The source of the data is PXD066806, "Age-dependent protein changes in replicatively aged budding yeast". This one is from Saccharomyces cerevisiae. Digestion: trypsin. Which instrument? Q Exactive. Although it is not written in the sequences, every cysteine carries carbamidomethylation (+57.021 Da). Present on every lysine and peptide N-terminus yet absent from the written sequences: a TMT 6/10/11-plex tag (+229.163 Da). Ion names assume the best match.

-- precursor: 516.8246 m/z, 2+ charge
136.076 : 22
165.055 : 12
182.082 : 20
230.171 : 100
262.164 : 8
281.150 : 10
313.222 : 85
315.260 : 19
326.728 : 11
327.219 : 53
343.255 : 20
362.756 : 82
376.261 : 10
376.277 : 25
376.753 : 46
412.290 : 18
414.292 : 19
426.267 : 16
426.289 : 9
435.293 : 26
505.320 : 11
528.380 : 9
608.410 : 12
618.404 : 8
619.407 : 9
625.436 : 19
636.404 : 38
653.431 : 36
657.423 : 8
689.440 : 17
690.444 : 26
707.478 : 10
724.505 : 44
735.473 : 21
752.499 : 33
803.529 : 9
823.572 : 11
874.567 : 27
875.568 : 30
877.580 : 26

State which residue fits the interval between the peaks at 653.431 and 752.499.
Observed difference: 99.068. Matching residue: valine (V). Residue mass: 99.068.

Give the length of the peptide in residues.
Number of residues: 7.

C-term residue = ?
Y = tyrosine.

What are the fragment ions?
182.082: y1+
281.150: y2+
653.431: b4+
327.219: b4++
752.499: b5+
376.753: b5++
426.289: b6++
426.267: b2-NH3+
636.404: b4-NH3+
735.473: b5-NH3+
625.436: a4+
724.505: a5+
136.076: imm Y
230.171: tag ion

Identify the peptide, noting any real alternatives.
RGPLVVY - 0.85; else something else - 0.15